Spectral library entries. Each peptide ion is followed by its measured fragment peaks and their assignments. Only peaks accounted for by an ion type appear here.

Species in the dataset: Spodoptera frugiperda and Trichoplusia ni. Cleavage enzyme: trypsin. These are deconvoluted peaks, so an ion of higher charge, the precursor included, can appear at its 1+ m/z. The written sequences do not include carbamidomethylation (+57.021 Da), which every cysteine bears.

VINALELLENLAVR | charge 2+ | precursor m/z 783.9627
158.09	26 y1-17
175.12	100 y1
185.17	49 a2
213.16	31 b2
299.17	39 INA internal
327.20	32 b3
345.22	8 y3
398.24	31 b4
572.35	12 y5
701.39	35 y6
814.48	33 y7
927.57	49 y8
1056.61	81 y9
1169.68	23 y10
1240.73	10 y11
1354.76	22 y12
Confidence: very high, 99%

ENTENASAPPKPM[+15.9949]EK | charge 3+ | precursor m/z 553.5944
129.10	8 y1-18
130.09	3 y1-17
131.08	3 AS-28 internal
141.07	4 AS-18 internal
141.10	3 AP-28 internal
147.11	5 y1
158.09	8 NA-28 internal
159.08	3 AS internal
169.10	2 AP internal
186.09	12 NA internal
203.10	6 TE-28 internal
213.09	3 TE-18 internal
216.10	4 a2
226.08	22 b2-18
226.15	5 PK internal
227.07	4 b2-17
231.10	6 TE internal
244.09	8 b2
323.21	15 PPK internal
327.13	11 b3-18
345.14	5 b3
456.24	10 y4-64
520.24	27 y4
648.34	2 y5
681.39	9 y6-64
696.34	3 PPKPM[+15.9949]E internal
745.39	28 y6
778.45	42 y7-64
824.43	7 y7-18
842.44	100 y7
849.48	4 y8-64
913.48	14 y8
936.51	5 y9-64
1000.51	11 y9
1007.55	3 y10-64
1071.55	8 y10
1185.59	6 y11
1296.63	3 y12-18
Confidence: very high, 99%

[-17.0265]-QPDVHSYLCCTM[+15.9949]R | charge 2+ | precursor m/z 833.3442
110.07	100 imm. H
136.08	40 imm. Y
175.12	34 y1
209.09	13 b2
324.12	12 b3
532.25	29 a5
560.25	45 b5
622.25	16 b10^2
647.28	23 b6
679.26	16 y5-64
810.35	13 b7
856.35	9 y6
923.42	14 b8
955.41	35 y7-64
1019.41	10 y7
1042.44	80 y8-64
1083.46	7 b9
1106.44	35 y8
1179.50	59 y9-64
1225.49	12 b10-18
1243.48	9 b10
Confidence: very high, 99%

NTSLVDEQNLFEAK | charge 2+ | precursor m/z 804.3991
120.08	5 imm. F
129.10	9 y1-18
130.09	6 y1-17
147.11	12 y1
188.10	38 a2
198.09	13 b2-18
199.07	11 b2-17
200.14	6 y2-18
201.12	17 y2-17
216.10	100 b2
218.15	27 y2
228.13	5 NL internal
240.10	4 EQ-18 internal
243.11	5 QN internal
245.08	4 DE internal
258.11	5 EQ internal
277.12	6 FE internal
285.12	62 b3-18
303.13	12 b3
329.18	16 y3-18
347.19	12 y3
348.16	3 FEA internal
356.19	3 QNL internal
373.13	5 DEQ internal
375.20	3 NLF internal
398.20	32 b4-18
416.21	6 b4
487.18	8 DEQN internal
494.26	29 y4
504.25	3 NLFE internal
607.35	11 y5
721.39	12 y6
832.42	7 y7-17
849.45	8 y7
960.48	5 y8-18
978.49	14 y8
1076.49	4 y9-17
1093.52	39 y9
1192.58	29 y10
1305.67	8 y11
1392.70	10 y12
Confidence: very high, 99%